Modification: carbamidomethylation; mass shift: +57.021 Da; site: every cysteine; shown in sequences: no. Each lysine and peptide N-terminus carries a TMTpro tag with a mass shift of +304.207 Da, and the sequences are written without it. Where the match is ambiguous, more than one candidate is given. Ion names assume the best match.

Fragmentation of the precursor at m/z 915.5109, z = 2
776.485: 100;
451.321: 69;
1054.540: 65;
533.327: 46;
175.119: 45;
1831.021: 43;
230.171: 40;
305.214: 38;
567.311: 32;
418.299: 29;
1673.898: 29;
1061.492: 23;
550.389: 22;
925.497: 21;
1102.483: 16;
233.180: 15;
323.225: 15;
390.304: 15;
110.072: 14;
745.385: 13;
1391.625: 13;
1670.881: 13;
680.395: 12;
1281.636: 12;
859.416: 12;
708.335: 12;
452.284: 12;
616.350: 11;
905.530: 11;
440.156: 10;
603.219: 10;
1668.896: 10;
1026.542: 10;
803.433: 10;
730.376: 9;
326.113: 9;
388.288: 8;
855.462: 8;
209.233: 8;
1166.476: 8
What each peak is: {"y1 +K": 451.321, "y2 +V": 550.389, "y4 +PE": 776.485, "y5 +E": 905.530, "b1 +L": 418.299, "b2 +D": 533.327, "b3 +F": 680.395, "b6 +SSA": 925.497, "b7 +E": 1054.540, "y8-NH3++": 567.311, "a1": 390.304, "a7": 1026.542, "intact tag": 305.214}
Possible peptides:
  LDFSSAEPEVK (99%)
Formula: C70[13C]14H134N14[15N]4O26 | Monoisotopic mass: 1829.0068 Da | Precursor error: +0.3 ppm | Matched intensity: 52% | Cleavages seen: 7 of 10 | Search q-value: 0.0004 | From protein: Dedicator of cytokinesis protein 9 (DOCK9, Q9BZ29) | Taxon: Homo sapiens | Order not shown by the fragments: S4-A6, P8-E9

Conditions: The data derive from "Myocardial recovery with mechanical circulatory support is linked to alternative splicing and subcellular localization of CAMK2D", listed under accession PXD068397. The sample under study is from Homo sapiens. Cleaved with trypsin. Spectra were acquired on Q Exactive HF-X. The software merged each recognised isotope cluster into one peak at charge 1.